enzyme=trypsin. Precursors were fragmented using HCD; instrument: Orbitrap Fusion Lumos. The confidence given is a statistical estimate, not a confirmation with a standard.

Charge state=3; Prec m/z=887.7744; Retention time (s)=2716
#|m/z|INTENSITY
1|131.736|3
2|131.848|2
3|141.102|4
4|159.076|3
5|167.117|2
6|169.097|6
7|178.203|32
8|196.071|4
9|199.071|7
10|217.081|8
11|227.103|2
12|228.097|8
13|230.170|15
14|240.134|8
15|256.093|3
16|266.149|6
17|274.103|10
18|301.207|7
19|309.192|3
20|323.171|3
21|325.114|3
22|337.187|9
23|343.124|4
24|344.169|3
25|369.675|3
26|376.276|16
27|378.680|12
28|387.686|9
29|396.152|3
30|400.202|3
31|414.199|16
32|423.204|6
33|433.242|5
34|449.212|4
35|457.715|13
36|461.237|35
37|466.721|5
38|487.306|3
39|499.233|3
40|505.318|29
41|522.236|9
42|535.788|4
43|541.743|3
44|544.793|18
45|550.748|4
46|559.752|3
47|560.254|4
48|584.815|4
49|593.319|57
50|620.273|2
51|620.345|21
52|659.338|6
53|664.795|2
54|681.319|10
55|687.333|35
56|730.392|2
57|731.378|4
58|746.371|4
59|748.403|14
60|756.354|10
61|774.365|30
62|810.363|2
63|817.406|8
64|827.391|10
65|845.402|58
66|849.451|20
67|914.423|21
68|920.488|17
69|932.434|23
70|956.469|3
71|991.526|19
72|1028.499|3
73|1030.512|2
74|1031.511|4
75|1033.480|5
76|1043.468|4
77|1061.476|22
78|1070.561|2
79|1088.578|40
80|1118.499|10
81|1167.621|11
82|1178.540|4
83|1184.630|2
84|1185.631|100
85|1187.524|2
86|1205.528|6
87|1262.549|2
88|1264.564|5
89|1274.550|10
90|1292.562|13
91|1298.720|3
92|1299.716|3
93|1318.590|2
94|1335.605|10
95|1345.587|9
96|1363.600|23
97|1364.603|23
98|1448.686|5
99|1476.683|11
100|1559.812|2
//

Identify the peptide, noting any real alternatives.
[+229.1629]-AC[+57.0215]PESASEGSSALPPAATQDEK[+229.1629]
How sure: confident
Other candidates: none in contention

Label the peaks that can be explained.
- 1185.63: y9
- 845.40: b6
- 593.32: y9^2
- 1088.58: y8
- 461.24: b2
- 687.33: b4
- 774.37: b5
- 505.32: y2
- 932.43: b7
- 1364.60: b12 13C
- 1363.60: b12
- 1061.48: b8
- 914.42: b7-H2O
- 620.35: y3
- 849.45: y5
- 991.53: y7
- 544.79: y8^2
- 920.49: y6
- 376.28: y1
- 230.17: whole tag
- 748.40: y4
- 1292.56: b11
- 1167.62: y9-H2O
- 1476.68: b13
- 756.35: b5-H2O
- 827.39: b6-H2O
- 274.10: internal SEG
- 1335.61: a12
- 1274.55: b11-H2O
- 1118.50: b9
- 337.19: internal PPAA
- 1345.59: b12-H2O
- 240.13: internal PAA
- 817.41: a6
- 217.08: internal ES
- 199.07: internal ES-H2O
- 301.21: b1
- 1205.53: b10
- 659.34: a4
- 266.15: internal PPA
- 169.10: internal PA
- 1033.48: a8
- 433.24: a2
- 1448.69: a13
- 1264.56: a11
- 746.37: a5
- 1043.47: b8-H2O
- 141.10: internal PA-CO
- 535.79: y8-H2O^2
- 731.38: y4-NH3
- 1299.72: y10 13C
- 159.08: internal SA
- 256.09: internal SEG-H2O
- 1298.72: y10
- 487.31: y2-H2O
- 227.10: internal PE
- 1070.56: y8-H2O
- 1187.52: b10-H2O
- 730.39: y4-H2O

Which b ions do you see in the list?
b1, b2, b4, b5, b6, b7, b8, b9, b10, b11, b12 and b13.

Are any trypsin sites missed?
None present.